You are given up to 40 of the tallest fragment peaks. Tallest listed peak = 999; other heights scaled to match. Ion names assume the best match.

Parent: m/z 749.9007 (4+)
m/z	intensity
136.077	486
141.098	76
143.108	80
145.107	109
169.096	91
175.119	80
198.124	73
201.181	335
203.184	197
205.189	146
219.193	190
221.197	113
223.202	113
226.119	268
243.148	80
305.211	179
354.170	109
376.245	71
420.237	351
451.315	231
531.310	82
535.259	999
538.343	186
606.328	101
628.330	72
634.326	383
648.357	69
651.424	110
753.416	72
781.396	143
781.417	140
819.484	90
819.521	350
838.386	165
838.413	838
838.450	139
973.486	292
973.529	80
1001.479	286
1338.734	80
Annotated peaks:
m/z 451.315: y_1 +K(+304.21)
m/z 538.343: y_2 +S
m/z 651.424: y_3 +L
m/z 819.521: y_5 +PA
m/z 420.237: b_1 +(+304.21)-D
m/z 535.259: b_2 +D
m/z 634.326: b_3 +V
m/z 781.396: b_4 +F
m/z 838.413: b_5 +G
m/z 1001.479: b_6 +Y
m/z 606.328: a_3
m/z 973.486: a_6
m/z 169.096: int(PA)
m/z 354.170: int(PQQ)
m/z 136.077: immonium Y
m/z 305.211: cleaved tag
Assignment: (+304.21)-DDVFGYPQQFEDK(+304.21)PALSK(+304.21) [0.99]
Molecular formula: C116[13C]21H210N31[15N]3O40; Theoretical neutral mass: 2995.6059 Da; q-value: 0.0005; Protein: ubiquitinyl hydrolase 1 (USP9X, A0ABI7VT63); Position in protein: 1620-1637; Precursor neutral mass: 2995.574 Da; Order not shown by the fragments: P7-K13, P14-A15

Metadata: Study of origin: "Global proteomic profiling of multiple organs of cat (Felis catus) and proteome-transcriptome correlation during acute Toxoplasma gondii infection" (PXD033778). The origin of the sample is Felis catus. Experimental condition: time: 7 days post-infection. The peptides result from digestion with trypsin. Spectra were acquired on TripleTOF 5600.